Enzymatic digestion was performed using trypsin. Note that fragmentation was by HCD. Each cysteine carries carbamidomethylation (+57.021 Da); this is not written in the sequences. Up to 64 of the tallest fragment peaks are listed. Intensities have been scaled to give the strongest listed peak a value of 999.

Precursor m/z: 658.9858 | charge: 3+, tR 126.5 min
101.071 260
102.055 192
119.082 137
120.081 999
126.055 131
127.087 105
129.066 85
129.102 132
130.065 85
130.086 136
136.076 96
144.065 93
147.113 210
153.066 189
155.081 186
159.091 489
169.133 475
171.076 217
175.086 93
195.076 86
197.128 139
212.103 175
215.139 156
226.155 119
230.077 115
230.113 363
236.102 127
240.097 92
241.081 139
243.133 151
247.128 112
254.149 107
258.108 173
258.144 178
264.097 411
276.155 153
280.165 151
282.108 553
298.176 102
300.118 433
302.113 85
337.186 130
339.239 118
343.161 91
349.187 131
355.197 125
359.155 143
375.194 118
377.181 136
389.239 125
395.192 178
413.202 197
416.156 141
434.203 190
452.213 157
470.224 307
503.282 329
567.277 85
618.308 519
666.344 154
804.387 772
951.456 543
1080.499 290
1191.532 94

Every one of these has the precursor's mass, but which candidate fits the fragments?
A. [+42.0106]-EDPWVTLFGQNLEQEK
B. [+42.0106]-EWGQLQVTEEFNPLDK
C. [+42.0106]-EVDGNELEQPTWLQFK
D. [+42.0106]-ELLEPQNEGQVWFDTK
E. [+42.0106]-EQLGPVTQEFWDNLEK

E, [+42.0106]-EQLGPVTQEFWDNLEK. b and y ions matched in the spectrum: 2 for A, 1 for B, 1 for C, 1 for D and 13 for E.

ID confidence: 99%
Explained peaks: 101.071 imm Q, 102.055 imm E, 120.081 imm F, 127.087 internal GP-CO, 129.102 y1-H2O, 130.086 y1-NH3, 144.065 a1, 147.113 y1, 155.081 internal GP, 159.091 imm W, 169.133 internal PV-CO, 197.128 internal PV, 212.103 internal TQ-H2O, 215.139 internal LE-CO, 230.077 internal DN, 230.113 internal TQ, 240.097 internal QE-H2O, 243.133 internal LE, 254.149 internal GPV, 258.108 internal QE, 258.144 y2-H2O, 276.155 y2, 280.165 internal PVT-H2O, 282.108 b2-H2O, 298.176 internal PVT, 300.118 b2, 302.113 internal WD, 343.161 internal DNL, 355.197 internal GPVT, 359.155 internal TQE, 389.239 y3, 395.192 b3-H2O, 413.202 b3, 416.156 internal WDN, 452.213 b4-H2O, 470.224 b4, 503.282 y4, 567.277 b5, 618.308 y5, 666.344 b6, 804.387 y6, 951.456 y7, 1080.499 y8, 1191.532 y9-NH3